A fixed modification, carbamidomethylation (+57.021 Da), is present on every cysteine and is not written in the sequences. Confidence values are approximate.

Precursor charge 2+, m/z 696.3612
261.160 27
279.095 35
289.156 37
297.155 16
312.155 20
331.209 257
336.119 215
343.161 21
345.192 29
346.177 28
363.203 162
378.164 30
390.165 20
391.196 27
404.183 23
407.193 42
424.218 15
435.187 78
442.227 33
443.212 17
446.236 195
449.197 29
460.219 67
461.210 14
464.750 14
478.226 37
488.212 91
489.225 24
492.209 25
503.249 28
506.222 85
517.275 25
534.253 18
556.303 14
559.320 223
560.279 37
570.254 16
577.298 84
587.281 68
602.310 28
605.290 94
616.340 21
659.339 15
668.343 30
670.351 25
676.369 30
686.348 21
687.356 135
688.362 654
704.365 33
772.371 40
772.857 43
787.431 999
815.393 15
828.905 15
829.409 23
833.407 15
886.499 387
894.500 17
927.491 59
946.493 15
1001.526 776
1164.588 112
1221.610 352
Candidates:
1. GLGYDVVEIDVGR (99%)
Mods: none | Molecular formula: C61H98N16O21 | Calculated mass: 1390.7092 Da | Matched intensity: 85% | Backbone bonds with an ion: 9 of 12 | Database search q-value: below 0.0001 | Measured neutral mass: 1390.708 Da | Stretches of unproven order: G1-L2, V11-R13
Annotated peaks: 787.43 y7, 1001.53 y9, 688.36 y6, 886.50 y8, 1221.61 y11, 331.21 y3, 559.32 y5, 336.12 int GYD, 446.24 y4, 363.20 a4, 687.36 prec-H2O²⁺, 1164.59 y10, 605.29 b6, 488.21 b5-H2O, 506.22 b5, 577.30 a6, 435.19 int GYDV, 587.28 b6-H2O, 478.23 a5, 279.10 int YD, 704.37 b7, 378.16 int YDV, 676.37 a7, 391.20 b4, 670.35 y6-H2O, 686.35 b7-H2O, 443.21 int DVVE, 833.41 b8, 659.34 y12-NH3²⁺, 815.39 b8-H2O, 946.49 b9

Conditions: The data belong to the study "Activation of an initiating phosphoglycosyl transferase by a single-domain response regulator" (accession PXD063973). The origin of the sample is Myxococcus xanthus DK 1622. Experimental condition: strain: DK1622 background; material: cells. The sample was digested using trypsin. The peptide ions were fragmented by HCD; the mass spectrometer was Orbitrap Exploris 480.